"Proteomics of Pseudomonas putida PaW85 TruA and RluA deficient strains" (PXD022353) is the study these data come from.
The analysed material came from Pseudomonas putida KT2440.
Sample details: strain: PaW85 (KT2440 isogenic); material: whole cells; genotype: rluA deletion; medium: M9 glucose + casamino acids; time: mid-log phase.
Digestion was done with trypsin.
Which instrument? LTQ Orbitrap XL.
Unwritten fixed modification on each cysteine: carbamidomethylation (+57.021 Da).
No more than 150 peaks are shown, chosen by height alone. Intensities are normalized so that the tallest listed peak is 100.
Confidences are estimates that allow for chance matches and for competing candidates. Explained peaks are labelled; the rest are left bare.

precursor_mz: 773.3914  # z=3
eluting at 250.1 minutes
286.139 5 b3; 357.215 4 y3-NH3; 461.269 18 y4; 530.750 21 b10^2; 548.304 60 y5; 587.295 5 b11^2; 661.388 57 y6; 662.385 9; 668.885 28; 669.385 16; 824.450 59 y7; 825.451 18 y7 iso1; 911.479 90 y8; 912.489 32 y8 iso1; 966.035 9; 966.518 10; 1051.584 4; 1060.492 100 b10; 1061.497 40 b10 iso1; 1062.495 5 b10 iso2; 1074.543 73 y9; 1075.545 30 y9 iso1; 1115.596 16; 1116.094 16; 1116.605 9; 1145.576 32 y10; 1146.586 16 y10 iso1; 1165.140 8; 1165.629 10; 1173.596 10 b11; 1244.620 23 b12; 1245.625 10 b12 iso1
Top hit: LGDVMKESAEIAYSYISSNLK - probable
Chemical formula: C102H164N24O35S
Error: +0.5 ppm
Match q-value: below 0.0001
From protein: Lon protease (lon-I, Q88MX5)
Protein positions: 664-684
Organism: Pseudomonas putida
Measured neutral mass: 2317.152 Da